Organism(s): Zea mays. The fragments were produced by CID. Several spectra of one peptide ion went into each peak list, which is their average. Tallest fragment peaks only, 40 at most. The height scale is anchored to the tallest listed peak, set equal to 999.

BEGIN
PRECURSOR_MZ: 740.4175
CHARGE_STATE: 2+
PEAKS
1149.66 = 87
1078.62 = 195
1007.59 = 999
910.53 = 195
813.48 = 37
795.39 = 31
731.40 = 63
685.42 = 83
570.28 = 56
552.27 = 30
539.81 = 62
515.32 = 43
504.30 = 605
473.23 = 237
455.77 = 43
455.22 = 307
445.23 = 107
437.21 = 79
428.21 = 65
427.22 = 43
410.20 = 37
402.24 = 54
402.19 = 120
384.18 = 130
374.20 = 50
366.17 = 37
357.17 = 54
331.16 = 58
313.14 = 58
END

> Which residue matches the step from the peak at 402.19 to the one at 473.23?
The gap comes to 71.04. The residue that fits is alanine (A), residue mass 71.04.

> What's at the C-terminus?
R = arginine.

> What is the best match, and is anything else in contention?
ATGTAAPPQGLLGLGR
Reliability: confident, 99%

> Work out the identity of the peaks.
b4-H2O at 313.14; b4 at 331.16; a5 at 374.20; b5-H2O at 384.18; b5 at 402.19; y4 at 402.24; a6 at 445.23; b6-H2O at 455.22; y9^2 at 455.77; b6 at 473.23; y10^2 at 504.30; y5 at 515.32; y11^2 at 539.81; b7-H2O at 552.27; b7 at 570.28; y7 at 685.42; precursor-H2O^2 at 731.40; b9 at 795.39; y8 at 813.48; y9 at 910.53; y10 at 1007.59; y11 at 1078.62; y12 at 1149.66

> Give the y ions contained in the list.
y4, y5, y7, y8, y9, y10, y11 and y12.

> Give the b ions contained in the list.
b4, b5, b6, b7 and b9.

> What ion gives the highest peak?
m/z 1007.59 is due to y10, that is, the last 10 residues (PPQGLLGLGR), charge 1+.